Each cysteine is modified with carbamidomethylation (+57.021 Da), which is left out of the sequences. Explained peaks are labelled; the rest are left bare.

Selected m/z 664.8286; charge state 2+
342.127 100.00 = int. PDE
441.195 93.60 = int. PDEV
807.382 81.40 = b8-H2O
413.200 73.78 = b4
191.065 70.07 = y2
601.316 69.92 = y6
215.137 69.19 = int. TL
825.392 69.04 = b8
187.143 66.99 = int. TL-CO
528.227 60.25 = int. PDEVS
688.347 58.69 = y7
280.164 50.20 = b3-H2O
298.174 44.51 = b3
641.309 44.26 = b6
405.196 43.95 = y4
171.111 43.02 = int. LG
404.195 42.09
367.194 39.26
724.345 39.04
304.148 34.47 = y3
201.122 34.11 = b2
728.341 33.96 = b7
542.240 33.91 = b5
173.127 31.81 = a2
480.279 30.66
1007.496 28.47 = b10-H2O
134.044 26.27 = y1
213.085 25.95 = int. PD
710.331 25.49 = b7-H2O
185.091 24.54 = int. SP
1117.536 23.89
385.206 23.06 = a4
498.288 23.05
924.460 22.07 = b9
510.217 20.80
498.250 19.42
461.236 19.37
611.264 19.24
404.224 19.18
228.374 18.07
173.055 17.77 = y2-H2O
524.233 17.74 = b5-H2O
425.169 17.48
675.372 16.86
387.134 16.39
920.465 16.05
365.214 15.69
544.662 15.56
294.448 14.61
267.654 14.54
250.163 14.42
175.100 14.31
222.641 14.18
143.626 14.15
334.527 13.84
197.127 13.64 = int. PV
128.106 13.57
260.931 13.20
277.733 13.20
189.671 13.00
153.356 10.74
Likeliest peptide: VTPDEVSPVTLGD
Reliability: 0.99
Chemical formula: C57H93N13O23 | Monoisotopic mass: 1327.6507 Da | Mass error: -6.1 ppm | Share of listed intensity explained: 71% | Cleavages seen: 11 of 12 | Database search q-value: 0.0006 | Observed mass: 1327.643 Da

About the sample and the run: The proteins had been digested by trypsin. Spectra were recorded on Orbitrap Fusion Lumos using HCD fragmentation.